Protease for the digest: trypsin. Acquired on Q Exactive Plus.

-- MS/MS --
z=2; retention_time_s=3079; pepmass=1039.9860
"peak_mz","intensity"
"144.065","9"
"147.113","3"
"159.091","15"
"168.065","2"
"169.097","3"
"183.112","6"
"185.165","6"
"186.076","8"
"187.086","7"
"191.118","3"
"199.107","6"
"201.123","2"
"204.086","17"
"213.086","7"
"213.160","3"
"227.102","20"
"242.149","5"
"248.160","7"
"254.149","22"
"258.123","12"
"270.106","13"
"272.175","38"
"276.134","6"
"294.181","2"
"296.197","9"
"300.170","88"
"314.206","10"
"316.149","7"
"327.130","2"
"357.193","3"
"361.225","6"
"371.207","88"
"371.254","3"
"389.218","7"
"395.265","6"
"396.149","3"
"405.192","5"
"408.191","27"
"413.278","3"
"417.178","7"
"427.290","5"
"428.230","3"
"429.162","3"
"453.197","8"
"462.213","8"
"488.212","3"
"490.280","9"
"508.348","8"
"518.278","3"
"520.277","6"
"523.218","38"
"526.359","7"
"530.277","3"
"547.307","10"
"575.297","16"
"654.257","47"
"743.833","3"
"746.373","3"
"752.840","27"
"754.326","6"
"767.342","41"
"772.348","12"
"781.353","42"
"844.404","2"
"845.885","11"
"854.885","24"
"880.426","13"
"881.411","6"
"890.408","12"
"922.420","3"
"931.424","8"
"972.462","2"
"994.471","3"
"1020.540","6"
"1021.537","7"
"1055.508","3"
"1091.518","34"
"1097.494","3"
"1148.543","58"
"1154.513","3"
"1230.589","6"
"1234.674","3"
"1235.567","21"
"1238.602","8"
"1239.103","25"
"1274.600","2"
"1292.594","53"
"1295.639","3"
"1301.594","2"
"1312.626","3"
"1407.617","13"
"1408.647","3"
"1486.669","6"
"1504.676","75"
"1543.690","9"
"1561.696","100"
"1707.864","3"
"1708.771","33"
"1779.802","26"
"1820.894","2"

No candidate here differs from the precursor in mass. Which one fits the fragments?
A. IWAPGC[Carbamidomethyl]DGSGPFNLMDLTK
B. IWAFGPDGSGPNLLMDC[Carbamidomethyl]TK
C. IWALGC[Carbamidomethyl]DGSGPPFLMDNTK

IWAFGPDGSGPNLLMDC[Carbamidomethyl]TK, choice B.

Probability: 99%
Peak labels:
- y1, 147.11
- W immonium, 159.09
- internal-PD, 213.09
- y2, 248.16
- internal-WA, 258.12
- internal-GPD, 270.11
- a2, 272.18
- internal-AFG, 276.13
- b2, 300.17
- internal-GPDG, 327.13
- b3, 371.21
- internal-WAF, 405.19
- y3, 408.19
- internal-FGPD, 417.18
- internal-WAFG, 462.21
- a4, 490.28
- b4, 518.28
- y4, 523.22
- b5, 575.30
- y5, 654.26
- y14-H2O(2+), 743.83
- y14(2+), 752.84
- y6, 767.34
- y15-H2O(2+), 772.35
- y15(2+), 781.35
- b8, 844.40
- y16-H2O(2+), 845.89
- y16(2+), 854.89
- y7, 880.43
- y17(2+), 890.41
- b9, 931.42
- y8, 994.47
- y9, 1091.52
- y10, 1148.54
- y11, 1235.57
- y12, 1292.59
- b13, 1312.63
- y13, 1407.62
- y14-H2O, 1486.67
- y14, 1504.68
- y15-H2O, 1543.69
- y15, 1561.70
- y16, 1708.77
- y17, 1779.80